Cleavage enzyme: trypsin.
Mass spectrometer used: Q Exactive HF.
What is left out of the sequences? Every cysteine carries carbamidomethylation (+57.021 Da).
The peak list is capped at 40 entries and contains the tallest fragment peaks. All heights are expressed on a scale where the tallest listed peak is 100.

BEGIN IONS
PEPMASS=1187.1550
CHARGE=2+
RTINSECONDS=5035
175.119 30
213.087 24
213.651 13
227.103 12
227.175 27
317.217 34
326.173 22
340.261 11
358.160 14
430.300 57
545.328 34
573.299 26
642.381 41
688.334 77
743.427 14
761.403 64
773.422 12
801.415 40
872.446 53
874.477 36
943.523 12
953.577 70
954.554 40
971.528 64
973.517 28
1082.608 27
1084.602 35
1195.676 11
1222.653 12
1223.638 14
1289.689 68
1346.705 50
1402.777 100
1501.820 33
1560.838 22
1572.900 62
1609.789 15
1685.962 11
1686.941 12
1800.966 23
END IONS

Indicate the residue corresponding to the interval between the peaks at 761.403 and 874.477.
Gap: 113.074 | Match: leucine or isoleucine (L/I) | Residue mass: 113.084

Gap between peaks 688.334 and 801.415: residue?
The residue matching the gap of 113.081 is leucine or isoleucine (L/I), residue mass 113.084.

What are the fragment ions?
y3 = 317.217; y4 = 430.300; y5 = 545.328; y7 = 761.403; y8 = 874.477; y13 = 1289.689; y14 = 1402.777; y15 = 1501.820; y16 = 1572.900; y17 = 1685.962; y18 = 1800.966; b5 = 573.299; b6 = 688.334; b7 = 801.415; b8 = 872.446; b9 = 971.528; b10 = 1084.602; a7 = 773.422; a9 = 943.523; internal-LED = 358.160

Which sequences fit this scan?
KAMLEDIAVLTGGTVISEDLGIK, 0.99